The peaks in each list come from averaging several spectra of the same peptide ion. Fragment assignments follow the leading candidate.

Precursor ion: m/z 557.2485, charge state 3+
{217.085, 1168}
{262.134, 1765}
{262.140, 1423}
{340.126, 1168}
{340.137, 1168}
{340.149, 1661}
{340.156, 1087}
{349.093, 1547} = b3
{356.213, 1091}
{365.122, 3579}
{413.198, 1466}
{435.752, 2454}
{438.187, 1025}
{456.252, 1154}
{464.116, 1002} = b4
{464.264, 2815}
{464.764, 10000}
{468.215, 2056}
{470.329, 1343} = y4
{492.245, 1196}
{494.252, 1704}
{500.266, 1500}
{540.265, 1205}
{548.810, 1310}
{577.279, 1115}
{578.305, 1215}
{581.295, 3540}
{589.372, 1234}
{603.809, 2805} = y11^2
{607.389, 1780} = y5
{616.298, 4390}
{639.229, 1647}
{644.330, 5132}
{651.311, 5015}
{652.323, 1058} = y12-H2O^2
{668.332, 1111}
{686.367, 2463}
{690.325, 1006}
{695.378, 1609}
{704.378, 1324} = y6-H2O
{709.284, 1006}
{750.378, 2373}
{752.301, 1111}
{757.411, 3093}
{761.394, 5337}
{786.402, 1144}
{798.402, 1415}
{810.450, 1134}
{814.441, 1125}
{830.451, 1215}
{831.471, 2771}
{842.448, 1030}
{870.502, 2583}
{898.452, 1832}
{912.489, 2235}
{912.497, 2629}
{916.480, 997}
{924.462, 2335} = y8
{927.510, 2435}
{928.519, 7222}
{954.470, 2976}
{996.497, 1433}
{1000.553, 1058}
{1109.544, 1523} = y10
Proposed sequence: C[Carbamidomethyl]MGDPNADSDHPLLK, probability 90%
Mods: carbamidomethylation on C1 | Calculated monoisotopic mass: 1668.7236 Da | Cleavages seen: 6 of 14 | Order not shown by the fragments: C1-G3, N6-A7, D8-D10, P12-K15

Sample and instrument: Derived from Zea mays. MS2 fragmentation method: CID.